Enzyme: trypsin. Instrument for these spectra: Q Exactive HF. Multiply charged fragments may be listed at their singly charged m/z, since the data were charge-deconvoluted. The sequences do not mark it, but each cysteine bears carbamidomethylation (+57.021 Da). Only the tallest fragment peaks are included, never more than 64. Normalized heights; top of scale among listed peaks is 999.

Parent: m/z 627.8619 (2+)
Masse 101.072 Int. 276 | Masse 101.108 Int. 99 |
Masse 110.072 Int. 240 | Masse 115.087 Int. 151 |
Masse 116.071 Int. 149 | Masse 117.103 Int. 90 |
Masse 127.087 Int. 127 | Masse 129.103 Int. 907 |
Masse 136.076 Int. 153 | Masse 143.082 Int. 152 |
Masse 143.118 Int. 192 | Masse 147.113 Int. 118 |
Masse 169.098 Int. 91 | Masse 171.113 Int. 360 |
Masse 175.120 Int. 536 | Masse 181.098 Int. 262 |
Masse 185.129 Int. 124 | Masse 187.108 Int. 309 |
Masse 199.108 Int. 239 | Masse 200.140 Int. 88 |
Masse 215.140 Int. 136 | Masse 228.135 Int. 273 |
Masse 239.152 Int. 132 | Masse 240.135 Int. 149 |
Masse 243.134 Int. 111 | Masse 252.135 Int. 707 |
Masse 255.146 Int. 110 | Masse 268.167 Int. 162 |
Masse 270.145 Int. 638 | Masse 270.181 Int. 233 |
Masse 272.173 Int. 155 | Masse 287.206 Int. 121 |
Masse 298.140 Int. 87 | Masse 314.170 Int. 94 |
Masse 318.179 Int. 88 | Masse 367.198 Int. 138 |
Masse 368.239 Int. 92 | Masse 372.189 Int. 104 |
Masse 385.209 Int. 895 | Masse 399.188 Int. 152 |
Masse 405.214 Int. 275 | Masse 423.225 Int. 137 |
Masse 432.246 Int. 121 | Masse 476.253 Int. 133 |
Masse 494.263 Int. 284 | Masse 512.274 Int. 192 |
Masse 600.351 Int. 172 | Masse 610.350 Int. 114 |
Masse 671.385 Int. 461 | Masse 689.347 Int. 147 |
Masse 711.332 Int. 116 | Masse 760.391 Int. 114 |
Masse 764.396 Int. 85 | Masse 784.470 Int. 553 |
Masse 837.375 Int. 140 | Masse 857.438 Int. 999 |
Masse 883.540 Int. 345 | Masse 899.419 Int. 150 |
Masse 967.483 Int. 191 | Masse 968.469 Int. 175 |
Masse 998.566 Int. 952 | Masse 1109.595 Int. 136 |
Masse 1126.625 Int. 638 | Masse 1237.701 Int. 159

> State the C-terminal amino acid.
That is arginine (R).

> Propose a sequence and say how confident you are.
{"KQDVLANLTPR": 0.99}

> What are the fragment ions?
{"y9": 998.566, "y10": 1126.625, "y7": 784.470, "y1": 175.120, "y6": 671.385, "y8": 883.540, "Q immonium": 101.072, "y5": 600.351, "y2": 272.173, "b2-NH3": 240.135, "y10-NH3": 1109.595, "b2-H2O": 239.152, "y2-NH3": 255.146, "b3": 372.189, "a1": 101.108}